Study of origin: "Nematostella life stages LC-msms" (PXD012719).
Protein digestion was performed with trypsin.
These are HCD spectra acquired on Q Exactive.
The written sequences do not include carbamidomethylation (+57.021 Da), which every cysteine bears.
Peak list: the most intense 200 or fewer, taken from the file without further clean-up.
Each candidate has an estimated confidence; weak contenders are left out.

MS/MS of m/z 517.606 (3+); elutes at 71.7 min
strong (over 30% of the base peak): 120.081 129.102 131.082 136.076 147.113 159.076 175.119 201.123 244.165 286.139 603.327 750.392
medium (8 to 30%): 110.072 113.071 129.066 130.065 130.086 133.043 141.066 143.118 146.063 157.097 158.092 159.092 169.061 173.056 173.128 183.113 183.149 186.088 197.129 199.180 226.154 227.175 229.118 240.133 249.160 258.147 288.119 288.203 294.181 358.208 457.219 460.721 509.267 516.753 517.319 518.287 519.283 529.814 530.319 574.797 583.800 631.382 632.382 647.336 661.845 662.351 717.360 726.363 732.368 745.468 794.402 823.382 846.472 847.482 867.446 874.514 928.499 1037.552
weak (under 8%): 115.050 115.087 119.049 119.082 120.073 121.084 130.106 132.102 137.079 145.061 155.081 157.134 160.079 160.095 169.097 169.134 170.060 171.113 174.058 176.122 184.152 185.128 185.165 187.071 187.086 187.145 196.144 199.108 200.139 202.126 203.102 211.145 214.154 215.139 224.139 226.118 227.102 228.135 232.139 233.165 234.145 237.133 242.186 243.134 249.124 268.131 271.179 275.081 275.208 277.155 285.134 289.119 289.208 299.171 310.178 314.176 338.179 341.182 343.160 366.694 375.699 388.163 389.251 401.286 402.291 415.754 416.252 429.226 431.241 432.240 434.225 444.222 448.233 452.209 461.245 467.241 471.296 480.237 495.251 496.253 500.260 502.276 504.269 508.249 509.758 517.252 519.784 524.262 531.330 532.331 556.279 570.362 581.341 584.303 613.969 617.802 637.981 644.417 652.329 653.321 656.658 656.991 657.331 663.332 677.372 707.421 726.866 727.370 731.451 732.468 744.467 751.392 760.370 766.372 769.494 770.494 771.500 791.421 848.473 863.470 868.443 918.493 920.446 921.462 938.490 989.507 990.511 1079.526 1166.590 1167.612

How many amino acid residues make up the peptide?
The peptide has 14 residues.

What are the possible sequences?
VEGVEGICHVLNPK
Estimated probability: 0.99

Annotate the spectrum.
129.102 y1-H2O, 201.123 a2, 244.165 y2, 286.139 b3, 147.113 y1, 229.118 b2, 110.072 immonium H, 661.845 y12++, 130.086 y1-NH3, 867.446 y7, 519.283 y9++, 662.351 y12++ M+1, 258.147 a3, 574.797 y10-H2O++, 583.800 y10++, 726.363 y13++, 226.154 y2-H2O, 358.208 y3, 1037.552 y9, 717.360 y13-H2O++, 133.043 immonium C(cam), 868.443 y7 M+1, 726.866 y13++ M+1, 130.106 y1-H2O M+1, 570.362 y5, 202.126 a2 M+1, 707.421 y6, 471.296 y4, 584.303 y10++ M+1, 519.784 y9++ M+1, 727.370 y13++ M+2, 343.160 internal GVEG, 1166.590 y10, 268.131 b3-H2O, 341.182 y3-NH3, 434.225 y7++

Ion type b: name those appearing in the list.
b2 and b3.

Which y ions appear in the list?
y1, y2, y3, y4, y5, y6, y7, y9, y10, y12 and y13.

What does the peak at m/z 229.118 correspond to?
The peak at m/z 229.118 is assigned to b2, which represents the first 2 residues (VE), charge 1+.

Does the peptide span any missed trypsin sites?
None.